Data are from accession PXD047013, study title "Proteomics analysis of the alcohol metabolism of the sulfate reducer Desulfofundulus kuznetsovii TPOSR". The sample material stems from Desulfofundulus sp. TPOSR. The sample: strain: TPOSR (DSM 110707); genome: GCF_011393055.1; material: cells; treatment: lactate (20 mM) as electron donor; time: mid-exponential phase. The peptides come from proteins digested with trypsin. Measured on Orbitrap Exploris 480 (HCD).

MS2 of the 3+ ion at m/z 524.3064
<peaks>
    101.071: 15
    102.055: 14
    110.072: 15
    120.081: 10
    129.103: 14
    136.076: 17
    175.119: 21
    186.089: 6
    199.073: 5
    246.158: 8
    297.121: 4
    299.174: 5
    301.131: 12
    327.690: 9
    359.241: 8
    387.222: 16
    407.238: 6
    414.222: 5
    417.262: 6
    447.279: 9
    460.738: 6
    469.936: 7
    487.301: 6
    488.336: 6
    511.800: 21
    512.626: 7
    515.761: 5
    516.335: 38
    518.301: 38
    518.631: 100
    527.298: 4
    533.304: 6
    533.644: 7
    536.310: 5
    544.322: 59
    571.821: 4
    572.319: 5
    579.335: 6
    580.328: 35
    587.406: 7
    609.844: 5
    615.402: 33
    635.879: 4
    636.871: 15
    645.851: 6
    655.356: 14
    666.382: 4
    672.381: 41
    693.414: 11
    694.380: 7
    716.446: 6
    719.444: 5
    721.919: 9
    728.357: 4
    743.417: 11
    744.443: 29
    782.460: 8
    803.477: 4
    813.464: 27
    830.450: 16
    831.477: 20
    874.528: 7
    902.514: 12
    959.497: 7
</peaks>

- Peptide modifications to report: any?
  No, none to report.

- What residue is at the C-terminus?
  Arginine, symbol R.

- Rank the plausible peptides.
  #1 QGLLHEVLAAAHRR - secure

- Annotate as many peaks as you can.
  {"a1": 101.07, "immonium E": 102.06, "immonium H": 110.07, "y1": 175.12, "b2": 186.09, "b3": 299.17, "y8++": 447.28, "y9++": 511.80, "prec-H2O+++": 518.30, "prec-NH3+++": 518.63, "y10-NH3++": 571.82, "y10-NH3++ isotope": 572.32, "y10++": 580.33, "y11++": 636.87, "y12++": 693.41, "y13++": 721.92}

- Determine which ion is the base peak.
  Assignment for m/z 518.631: prec-NH3+++, i.e. the whole peptide after loss of ammonia.